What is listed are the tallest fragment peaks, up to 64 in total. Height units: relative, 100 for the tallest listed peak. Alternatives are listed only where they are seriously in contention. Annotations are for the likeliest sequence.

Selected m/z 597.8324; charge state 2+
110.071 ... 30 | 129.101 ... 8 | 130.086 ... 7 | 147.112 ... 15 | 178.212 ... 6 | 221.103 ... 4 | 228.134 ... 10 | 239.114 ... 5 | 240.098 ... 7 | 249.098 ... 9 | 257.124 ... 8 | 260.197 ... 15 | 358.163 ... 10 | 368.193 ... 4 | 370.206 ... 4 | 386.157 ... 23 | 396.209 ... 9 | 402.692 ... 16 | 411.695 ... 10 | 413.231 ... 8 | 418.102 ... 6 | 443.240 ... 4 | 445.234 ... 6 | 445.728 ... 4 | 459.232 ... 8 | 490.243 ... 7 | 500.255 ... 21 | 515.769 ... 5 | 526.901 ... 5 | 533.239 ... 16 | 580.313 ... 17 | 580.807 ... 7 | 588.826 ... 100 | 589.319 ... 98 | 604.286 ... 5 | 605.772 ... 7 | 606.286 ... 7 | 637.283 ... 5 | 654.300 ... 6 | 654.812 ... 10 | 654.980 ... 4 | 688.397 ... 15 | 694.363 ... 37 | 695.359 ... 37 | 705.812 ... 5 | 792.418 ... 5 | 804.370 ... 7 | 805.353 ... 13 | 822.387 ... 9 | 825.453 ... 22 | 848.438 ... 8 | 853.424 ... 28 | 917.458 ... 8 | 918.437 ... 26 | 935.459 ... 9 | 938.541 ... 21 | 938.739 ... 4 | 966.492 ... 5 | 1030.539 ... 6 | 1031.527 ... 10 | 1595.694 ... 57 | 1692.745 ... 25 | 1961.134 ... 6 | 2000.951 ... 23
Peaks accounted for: 110.071 immonium H, 129.101 y1-H2O+, 130.086 y1-NH3+, 147.112 y1+, 228.134 internal NI, 239.114 b2-H2O+, 240.098 b2-NH3+, 257.124 b2+, 260.197 y2+, 370.206 b3+, 402.692 b7-H2O++, 411.695 b7++, 413.231 y7++, 459.232 b8-H2O++, 490.243 b4-NH3+, 515.769 b9-H2O++, 588.826 precursor-H2O++, 589.319 precursor-NH3++, 604.286 b5-NH3+, 688.397 y6+, 804.370 b7-H2O+, 805.353 b7-NH3+, 822.387 b7+, 825.453 y7+, 917.458 b8-H2O+, 918.437 b8-NH3+, 935.459 b8+, 938.541 y8+, 1030.539 b9-H2O+, 1031.527 b9-NH3+
Peptide candidates:
- QQLHNSNIIK (near certain)
PTMs: none; Monoisotopic mass: 1193.6517 Da; Precursor mass error: -1.2 ppm; Intensity explained: 54%; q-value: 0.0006; Observed mass: 1193.650 Da

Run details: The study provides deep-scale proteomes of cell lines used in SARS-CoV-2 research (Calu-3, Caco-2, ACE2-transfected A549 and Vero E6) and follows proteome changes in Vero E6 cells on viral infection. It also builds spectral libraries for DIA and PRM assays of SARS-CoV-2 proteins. Enzyme used for proteolysis: trypsin. Data acquired on Orbitrap Fusion Lumos.